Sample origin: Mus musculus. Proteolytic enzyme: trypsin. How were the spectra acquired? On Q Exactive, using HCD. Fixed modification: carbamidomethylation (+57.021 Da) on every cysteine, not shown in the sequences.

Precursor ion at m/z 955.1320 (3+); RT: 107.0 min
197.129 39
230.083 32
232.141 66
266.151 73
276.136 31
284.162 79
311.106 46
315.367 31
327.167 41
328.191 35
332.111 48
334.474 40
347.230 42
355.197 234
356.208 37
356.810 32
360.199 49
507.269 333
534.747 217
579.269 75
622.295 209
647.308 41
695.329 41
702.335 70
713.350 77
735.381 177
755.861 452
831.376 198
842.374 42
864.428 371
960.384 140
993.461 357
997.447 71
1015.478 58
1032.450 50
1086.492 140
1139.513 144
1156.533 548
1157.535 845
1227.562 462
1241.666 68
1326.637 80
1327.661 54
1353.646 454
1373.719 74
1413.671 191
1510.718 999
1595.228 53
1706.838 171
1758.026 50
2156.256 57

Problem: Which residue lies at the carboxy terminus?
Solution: R (arginine).

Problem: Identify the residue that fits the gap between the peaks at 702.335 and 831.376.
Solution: A difference of 129.041 is observed; it matches glutamate (E), residue mass 129.043.

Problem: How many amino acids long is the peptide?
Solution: The peptide is 26 residues long.

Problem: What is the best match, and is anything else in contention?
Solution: {"DDTLKEEPSAAPVPSVAYEELDFQGR": "99%"}

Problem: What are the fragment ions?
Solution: int(PV) 197.129; y2 232.141; int(VPS-H2O) 266.151; int(FQ) 276.136; int(VPS) 284.162; int(PSAA) 327.167; b3 332.111; int(PSVA) 355.197; y3 360.199; y4 507.269; b10-H2O²⁺ 534.747; b11²⁺ 579.269; y5 622.295; int(PSVAYE) 647.308; b6 702.335; y6 735.381; y13²⁺ 755.861; b7 831.376; y7 864.428; y8 993.461; b9-H2O 997.447; b9 1015.478; b10 1086.492; b11-H2O 1139.513; y9 1156.533; b11 1157.535; y10 1227.562; y11 1326.637; b13 1353.646; y12 1413.671; y13 1510.718; y15 1706.838

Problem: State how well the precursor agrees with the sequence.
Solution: Calculated m/z 955.1259 implies an error of +6.4 ppm.

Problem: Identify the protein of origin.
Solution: Programmed cell death protein 1 (Pdcd1, Q02242), residues 208 to 233.

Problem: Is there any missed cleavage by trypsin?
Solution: The count is 1, after K5.

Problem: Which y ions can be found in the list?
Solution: y2, y3, y4, y5, y6, y7, y8, y9, y10, y11, y12, y13 and y15.